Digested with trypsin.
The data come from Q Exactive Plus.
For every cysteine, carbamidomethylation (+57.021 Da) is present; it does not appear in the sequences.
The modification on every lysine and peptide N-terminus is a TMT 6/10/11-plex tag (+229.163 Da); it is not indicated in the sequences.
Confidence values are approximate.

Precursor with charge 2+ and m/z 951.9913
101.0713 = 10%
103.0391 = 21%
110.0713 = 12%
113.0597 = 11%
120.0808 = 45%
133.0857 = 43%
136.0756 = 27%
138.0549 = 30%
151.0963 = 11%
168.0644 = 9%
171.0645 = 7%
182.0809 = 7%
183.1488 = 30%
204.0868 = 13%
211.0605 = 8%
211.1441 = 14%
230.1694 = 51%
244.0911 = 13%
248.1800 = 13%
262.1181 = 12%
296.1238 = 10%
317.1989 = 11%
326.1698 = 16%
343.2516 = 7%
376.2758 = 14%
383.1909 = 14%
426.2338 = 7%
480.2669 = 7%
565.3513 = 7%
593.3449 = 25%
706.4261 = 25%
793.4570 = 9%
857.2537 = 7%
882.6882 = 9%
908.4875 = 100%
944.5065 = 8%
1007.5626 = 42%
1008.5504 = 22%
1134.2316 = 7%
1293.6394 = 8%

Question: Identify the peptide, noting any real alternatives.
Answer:
  SYLLSDVPIDGAFNY 99%

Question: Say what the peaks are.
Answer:
- 120.0808: F immonium
- 136.0756: Y immonium
- 182.0809: y1
- 183.1488: internal-PI-CO
- 211.1441: internal-PI
- 230.1694: intact tag
- 244.0911: internal-DGA
- 262.1181: internal-FN
- 296.1238: y2
- 317.1989: b1
- 326.1698: internal-PID
- 383.1909: internal-PIDG
- 480.2669: b2
- 565.3513: a3
- 593.3449: b3
- 706.4261: b4
- 793.4570: b5
- 908.4875: b6
- 1007.5626: b7

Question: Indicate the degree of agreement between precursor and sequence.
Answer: m/z (calc) = 951.9880; error = +3.5 ppm.

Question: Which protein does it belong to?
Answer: Prolactin-inducible protein homolog (PIP, F6V6R7), residues 70 to 84.

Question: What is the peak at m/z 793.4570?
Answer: m/z 793.4570 is due to b5, that is, the first 5 residues (SYLLS), charge 1+.